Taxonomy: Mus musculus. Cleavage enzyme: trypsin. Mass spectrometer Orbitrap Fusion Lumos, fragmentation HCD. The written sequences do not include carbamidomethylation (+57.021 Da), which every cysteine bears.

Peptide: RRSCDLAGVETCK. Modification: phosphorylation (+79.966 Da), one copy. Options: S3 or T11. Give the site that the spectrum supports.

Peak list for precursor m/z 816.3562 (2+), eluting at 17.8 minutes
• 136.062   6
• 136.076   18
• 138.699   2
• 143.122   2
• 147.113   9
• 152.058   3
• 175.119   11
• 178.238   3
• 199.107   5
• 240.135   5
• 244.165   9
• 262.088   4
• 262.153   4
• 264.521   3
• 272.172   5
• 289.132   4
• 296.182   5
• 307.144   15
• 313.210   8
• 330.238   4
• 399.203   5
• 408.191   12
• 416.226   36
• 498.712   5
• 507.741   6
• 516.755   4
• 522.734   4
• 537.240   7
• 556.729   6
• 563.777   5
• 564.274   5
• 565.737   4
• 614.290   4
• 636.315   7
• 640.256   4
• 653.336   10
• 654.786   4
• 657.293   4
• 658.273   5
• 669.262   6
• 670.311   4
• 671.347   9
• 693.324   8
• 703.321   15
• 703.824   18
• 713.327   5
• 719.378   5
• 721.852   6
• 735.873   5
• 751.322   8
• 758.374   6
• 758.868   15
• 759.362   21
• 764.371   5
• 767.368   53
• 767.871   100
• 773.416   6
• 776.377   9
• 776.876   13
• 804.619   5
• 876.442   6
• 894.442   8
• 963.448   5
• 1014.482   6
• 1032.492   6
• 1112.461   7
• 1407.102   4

S3 is the modified position, so the peptide reads RRS(+79.97)CDLAGVETCK. S3, not T11, is consistent with y3 at 408.191, y4 at 537.240 and y6 at 693.324.

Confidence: near certain
Fragment assignments: y1 at 147.11, y2-H2O at 289.13, b2-NH3 at 296.18, y2 at 307.14, b2 at 313.21, y3 at 408.19, b8(2+) at 498.71, y4 at 537.24, b10-H3PO4(2+) at 563.78, b10-H3PO4(2+) M+1 at 564.27, b5-H3PO4 at 657.29, y6 at 693.32, y7 at 764.37, parent-H3PO4(2+) at 767.37